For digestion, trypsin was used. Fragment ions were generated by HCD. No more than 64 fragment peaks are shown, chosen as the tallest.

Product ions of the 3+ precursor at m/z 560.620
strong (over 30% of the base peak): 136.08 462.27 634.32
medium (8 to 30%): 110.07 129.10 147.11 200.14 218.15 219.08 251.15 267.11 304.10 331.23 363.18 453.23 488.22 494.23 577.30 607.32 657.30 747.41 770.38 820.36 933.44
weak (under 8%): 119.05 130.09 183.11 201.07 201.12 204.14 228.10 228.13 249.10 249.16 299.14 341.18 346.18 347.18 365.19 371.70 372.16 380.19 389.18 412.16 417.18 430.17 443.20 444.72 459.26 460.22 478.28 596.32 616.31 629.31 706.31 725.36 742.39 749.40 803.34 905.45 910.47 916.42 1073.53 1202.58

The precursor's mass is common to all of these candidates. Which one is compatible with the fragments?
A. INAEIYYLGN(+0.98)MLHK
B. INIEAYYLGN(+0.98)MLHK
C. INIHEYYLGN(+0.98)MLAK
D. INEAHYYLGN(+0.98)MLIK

C (INIHEYYLGN(+0.98)MLAK).

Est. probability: 98%
Peak labels: {"110.07": "Imm-H", "129.10": "y1-18", "130.09": "y1-17", "136.08": "Imm-Y", "147.11": "y1", "200.14": "a2", "201.12": "y2-17", "218.15": "y2", "228.13": "b2", "249.10": "int HE-18", "251.15": "int IH", "267.11": "int HE", "304.10": "int GN(+0.98)M", "331.23": "y3", "365.19": "int NIH", "380.19": "int IHE", "412.16": "int HEY-18", "417.18": "int LGN(+0.98)M", "430.17": "int HEY", "462.27": "y4", "478.28": "b4", "494.23": "int NIHE", "577.30": "y5", "607.32": "b5", "634.32": "y6", "742.39": "a6", "747.41": "y7", "770.38": "b6", "905.45": "a7", "910.47": "y8", "916.42": "b7-17", "933.44": "b7", "1073.53": "y9", "1202.58": "y10"}